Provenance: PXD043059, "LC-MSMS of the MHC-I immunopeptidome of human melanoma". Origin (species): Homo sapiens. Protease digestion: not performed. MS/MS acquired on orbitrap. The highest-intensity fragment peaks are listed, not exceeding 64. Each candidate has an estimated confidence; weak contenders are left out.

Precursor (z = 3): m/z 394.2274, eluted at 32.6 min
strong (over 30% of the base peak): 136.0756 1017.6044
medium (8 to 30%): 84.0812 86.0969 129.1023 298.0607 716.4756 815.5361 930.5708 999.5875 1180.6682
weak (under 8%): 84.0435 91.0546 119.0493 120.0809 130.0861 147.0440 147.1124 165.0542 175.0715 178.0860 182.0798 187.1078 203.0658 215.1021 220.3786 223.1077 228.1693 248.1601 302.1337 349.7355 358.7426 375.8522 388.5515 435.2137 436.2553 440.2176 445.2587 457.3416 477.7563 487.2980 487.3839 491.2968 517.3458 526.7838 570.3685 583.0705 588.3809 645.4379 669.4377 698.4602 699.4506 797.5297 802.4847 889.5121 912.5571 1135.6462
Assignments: 147.1124 y1+, 248.1601 y2+, 517.3458 y4+, 645.4379 y5+, 716.4756 y6+, 358.7426 y6++, 815.5361 y7+, 930.5708 y8+, 1017.6044 y9+, 129.1023 y1-H2O+, 130.0861 y1-NH3+, 698.4602 y6-H2O+, 699.4506 y6-NH3+, 349.7355 y6-H2O++, 797.5297 y7-H2O+, 912.5571 y8-H2O+, 999.5875 y9-H2O+, 223.1077 a2+, 388.5515 precursor-NH3+++, 1180.6682 precursor+, 175.0715 int. SD-CO, 187.1078 int. DV-CO, 203.0658 int. SD, 215.1021 int. DV, 302.1337 int. SDV, 84.0812 imm K-NH3, 86.0969 imm L/I, 136.0756 imm Y
Interpretation: YSDVAKRLTK
Estimated confidence: very strong, 99%
Alternative assignments: n/a
Formula: C52H89N15O16 | Monoisotopic mass: 1179.6612 Da | Error: -0.7 ppm | Explained intensity: 79% | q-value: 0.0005 | Protein match: Chloride intracellular channel protein 4 (CLIC4, Q9Y696) | Taxon: Homo sapiens